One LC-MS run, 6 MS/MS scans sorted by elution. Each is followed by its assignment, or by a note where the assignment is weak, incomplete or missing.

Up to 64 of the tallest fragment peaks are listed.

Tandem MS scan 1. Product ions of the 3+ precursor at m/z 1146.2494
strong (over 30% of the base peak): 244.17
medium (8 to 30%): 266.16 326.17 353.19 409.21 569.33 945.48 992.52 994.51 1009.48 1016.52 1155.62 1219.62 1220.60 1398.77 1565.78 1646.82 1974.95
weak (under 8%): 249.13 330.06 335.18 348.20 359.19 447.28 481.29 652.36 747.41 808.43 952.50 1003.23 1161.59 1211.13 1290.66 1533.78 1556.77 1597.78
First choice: KHSKPTQANPQGGISN(deam)QEAPIHVSNVM(ox)PLDPK (confidence 65%) / KHSKPTQANPQ(deam)GGISNQEAPIHVSNVM(ox)PLDPK (confidence 5%) / KHSKPTQ(deam)ANPQGGISNQEAPIHVSNVM(ox)PLDPK (confidence 5%)
Peak labels, taking the likeliest candidate:
y(2): 244.17
y(3): 359.19
y(5): 569.33
y(9): 1016.52
b(2): 266.16
b(3): 353.19
b(4): 481.29
b(9): 992.52
b(16): 1646.82
b(19): 1974.95
b(22)^2: 1161.59
b(23)^2: 1211.13
y(6)-64: 652.36
y(9)-64: 952.50
y(13)-64: 1398.77
y(29)-18^2: 1533.78
b(2)-17: 249.13
b(3)-18: 335.18
internal PLD: 326.17
internal PIH: 348.20

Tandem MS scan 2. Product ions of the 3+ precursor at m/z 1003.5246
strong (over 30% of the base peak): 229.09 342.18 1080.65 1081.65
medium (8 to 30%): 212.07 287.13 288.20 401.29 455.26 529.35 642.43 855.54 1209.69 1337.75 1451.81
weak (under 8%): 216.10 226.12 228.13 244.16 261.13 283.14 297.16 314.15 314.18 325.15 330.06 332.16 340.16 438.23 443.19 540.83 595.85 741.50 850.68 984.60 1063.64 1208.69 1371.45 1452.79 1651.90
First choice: NNILSQASQAM(ox)LAQANQQ(deam)PQNVLQLLR (confidence 90%) / NNILSQASQAM(ox)LAQANQQPQ(deam)NVLQLLR (confidence 5%)
Mods: oxidation on M11 and deamidation on Q18 | Backbone bonds with an ion: 13 of 26 | Protein: Flagellin (hag, P02968) | Residues: 278-304 | Species: Bacillus subtilis
Peak labels, taking the likeliest candidate:
y(2): 288.20
y(3): 401.29
y(4): 529.35
y(5): 642.43
y(6): 741.50
y(7): 855.54
y(9): 1080.65
y(9)^2: 540.83
y(10): 1209.69
y(11): 1337.75
y(12): 1451.81
b(2): 229.09
b(3): 342.18
b(4): 455.26
b(2)-17: 212.07
b(3)-17: 325.15
b(4)-17: 438.23
a(3): 314.18
internal SQ: 216.10
internal PQ: 226.12
internal NI: 228.13
internal M(ox)L: 261.13
internal SQA: 287.13
internal QAN: 314.15
internal PQN: 340.16
internal ANQQ(deam): 443.19
y(9) iso1: 1081.65

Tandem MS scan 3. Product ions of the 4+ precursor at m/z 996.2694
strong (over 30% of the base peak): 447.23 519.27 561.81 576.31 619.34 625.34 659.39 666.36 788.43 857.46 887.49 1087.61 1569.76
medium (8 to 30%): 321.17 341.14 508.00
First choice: DMAKRIAHNIVSNNVLDYLELSEEHSLVEIVANSR selected as M+3 (confidence 55%)
Peak labels:
y(4): 447.23
y(6): 659.39
y(7): 788.43
y(8): 887.49
y(10): 1087.61
y(14): 1569.76
b(9)^2: 519.27
b(11)^2: 625.34

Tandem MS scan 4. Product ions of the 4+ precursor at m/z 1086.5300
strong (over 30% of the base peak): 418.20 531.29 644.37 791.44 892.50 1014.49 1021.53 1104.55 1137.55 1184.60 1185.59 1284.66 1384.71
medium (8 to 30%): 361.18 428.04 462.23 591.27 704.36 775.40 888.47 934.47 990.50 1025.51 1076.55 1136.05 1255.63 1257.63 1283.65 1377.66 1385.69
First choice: M(ox)QEVSHEEIVDRFHLLYQLENGSWTVYETFLLGRGE selected as M+2 (confidence 55%) / M(ox)QEVSHEEIVDRFHLLYQLEN(deam)GSWTVYETFLLGRGE selected as M+1 (confidence 35%)
Protein: Putative phosphoesterase YjcG (yjcG, O31629) | Residues: 136-171 | Species: Bacillus subtilis
Peak labels, taking the likeliest candidate:
y(3): 361.18
y(4): 418.20
y(5): 531.29
y(6): 644.37
y(7): 791.44
y(9): 1021.53
y(10): 1184.60
y(11): 1283.65
y(12): 1384.71
b(18)^2: 1136.05
y(11) iso1: 1284.66

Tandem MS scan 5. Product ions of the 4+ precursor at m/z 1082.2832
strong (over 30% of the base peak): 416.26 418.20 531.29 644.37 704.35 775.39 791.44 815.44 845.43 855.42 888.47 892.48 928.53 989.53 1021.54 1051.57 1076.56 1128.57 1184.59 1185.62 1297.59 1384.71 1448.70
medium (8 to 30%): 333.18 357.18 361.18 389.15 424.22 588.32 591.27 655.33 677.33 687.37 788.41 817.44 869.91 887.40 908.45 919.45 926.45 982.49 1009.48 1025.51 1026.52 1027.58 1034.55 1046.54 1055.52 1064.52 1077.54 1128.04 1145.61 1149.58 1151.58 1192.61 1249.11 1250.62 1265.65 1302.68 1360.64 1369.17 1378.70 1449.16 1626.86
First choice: MQEVSHEEIVDRFHLLYQLENGSWTVYETFLLGRGE selected as M+1 (confidence 70%) / MQEVSHEEIVDRFHLLYQLEN(deam)GSWTVYETFLLGRGE (confidence 20%)
Protein: Putative phosphoesterase YjcG (yjcG, O31629) | Residues: 136-171 | Species: Bacillus subtilis
Peak labels, taking the likeliest candidate:
y(3): 361.18
y(4): 418.20
y(5): 531.29
y(6): 644.37
y(7): 791.44
y(8): 892.48
y(9): 1021.54
y(10): 1184.59
y(12): 1384.71
b(3): 389.15
b(11): 1297.59
b(16)^2: 982.49
b(16)^3: 655.33
b(18)^2: 1128.04
b(20)^2: 1249.11
y(11)-18: 1265.65
b(23)-18^2: 1369.17
precursor-18^4: 1077.54
internal QEV: 357.18

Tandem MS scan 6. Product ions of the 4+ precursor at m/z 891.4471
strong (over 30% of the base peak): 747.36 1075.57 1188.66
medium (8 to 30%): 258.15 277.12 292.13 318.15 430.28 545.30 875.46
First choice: FGEMEVWALEAYGAAYTLQEILTVKSDDVVGR selected as M+2 (confidence 60%)
Peak labels:
y(4): 430.28
y(5): 545.30
y(7): 747.36
y(8): 875.46
y(10): 1075.57
y(11): 1188.66
internal AYG: 292.13

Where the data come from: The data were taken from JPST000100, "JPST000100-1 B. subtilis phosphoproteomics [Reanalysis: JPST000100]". Biological source: Bacillus subtilis. Sample conditions: extract: phosphopeptide enrichment. Enzyme used for proteolysis: trypsin. MS instrument: TripleTOF 5600.